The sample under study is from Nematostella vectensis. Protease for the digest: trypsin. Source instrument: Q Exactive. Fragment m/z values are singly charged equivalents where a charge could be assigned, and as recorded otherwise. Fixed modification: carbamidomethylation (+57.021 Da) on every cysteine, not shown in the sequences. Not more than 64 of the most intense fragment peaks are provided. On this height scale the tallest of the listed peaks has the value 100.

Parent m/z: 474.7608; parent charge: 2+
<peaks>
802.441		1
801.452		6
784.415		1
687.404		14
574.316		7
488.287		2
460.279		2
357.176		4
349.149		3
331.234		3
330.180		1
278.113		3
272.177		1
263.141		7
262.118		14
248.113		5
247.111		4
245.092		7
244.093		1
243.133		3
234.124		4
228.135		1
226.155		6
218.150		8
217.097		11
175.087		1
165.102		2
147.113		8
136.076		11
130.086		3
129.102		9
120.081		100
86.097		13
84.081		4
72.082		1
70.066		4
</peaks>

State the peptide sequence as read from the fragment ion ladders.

Taking the precursor at m/z 474.7608 with its charge of 2+, we get a neutral mass of 947.507 Da.

y ladder, starting at 19.018 for water plus a proton, read from the C-terminus:
y1 147.113: +128.095 = K
y2 218.150: +71.037 = A
y3 331.234: +113.084 = L/I
y4 460.279: +129.045 = E
y5 574.316: +114.037 = N
y6 687.404: +113.088 = L/I
y7 801.452: +114.048 = N
From the final y ion to the whole peptide (MH+): 147.06 = F

The matching peptide is FNLNELAK; 947.508 Da is its calculated mass. The mass differences alone cannot distinguish L from I.

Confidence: 99%
Fragment ions: 84.08 immonium K-NH3, 86.10 immonium L/I, 120.08 immonium F, 129.10 y1-H2O, 130.09 y1-NH3, 147.11 y1, 218.15 y2, 228.14 int NL, 234.12 a2, 243.13 int EL, 244.09 int NE, 245.09 b2-NH3, 262.12 b2, 331.23 y3, 357.18 int LNE, 460.28 y4, 574.32 y5, 687.40 y6, 784.42 y7-NH3, 801.45 y7